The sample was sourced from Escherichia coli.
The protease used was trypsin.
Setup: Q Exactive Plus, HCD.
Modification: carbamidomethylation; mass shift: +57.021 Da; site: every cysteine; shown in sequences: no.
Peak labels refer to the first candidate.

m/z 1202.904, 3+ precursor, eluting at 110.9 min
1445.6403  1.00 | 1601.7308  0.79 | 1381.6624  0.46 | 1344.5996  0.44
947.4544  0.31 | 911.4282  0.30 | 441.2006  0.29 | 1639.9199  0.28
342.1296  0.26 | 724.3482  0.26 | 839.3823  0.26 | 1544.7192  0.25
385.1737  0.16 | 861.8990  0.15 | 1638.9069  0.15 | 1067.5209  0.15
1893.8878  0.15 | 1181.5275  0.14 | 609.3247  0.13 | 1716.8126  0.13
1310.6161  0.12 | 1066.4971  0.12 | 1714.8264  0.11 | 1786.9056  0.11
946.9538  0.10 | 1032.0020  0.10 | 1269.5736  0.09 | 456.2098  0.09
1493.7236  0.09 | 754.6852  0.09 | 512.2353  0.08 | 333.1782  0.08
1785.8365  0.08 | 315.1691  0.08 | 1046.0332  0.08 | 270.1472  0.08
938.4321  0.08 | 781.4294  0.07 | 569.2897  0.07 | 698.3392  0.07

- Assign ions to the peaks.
  - y3, 333.18
- y5, 609.32
- y6, 724.35
- y7, 839.38
- y9, 1066.50
- y11, 1344.60
- y12, 1445.64
- y13, 1544.72
- y14, 1601.73
- y15, 1714.83
- y16, 1785.84
- b3, 270.15
- b5, 456.21
- b6, 569.29
- b7, 698.34
- b11, 1181.53
- b13, 1381.66
- b16^2+, 861.90
- b17^2+, 911.43
- b18^2+, 946.95
- b20^2+, 1032.00
- y3-H2O, 315.17
- b18-NH3^2+, 938.43
- PDE internal, 342.13
- PTAD internal, 385.17
- PDEV internal, 441.20
- PDEVA internal, 512.24

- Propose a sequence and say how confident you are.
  {"APTADLEDDRPSLPDEVALGVTYDNIDDYLEGK": "99%"}

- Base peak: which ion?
  m/z 1445.6403 is labelled y12, which refers to the last 12 residues (TYDNIDDYLEGK), charge 1+.

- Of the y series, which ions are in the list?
  y3, y5, y6, y7, y9, y11, y12, y13, y14, y15 and y16.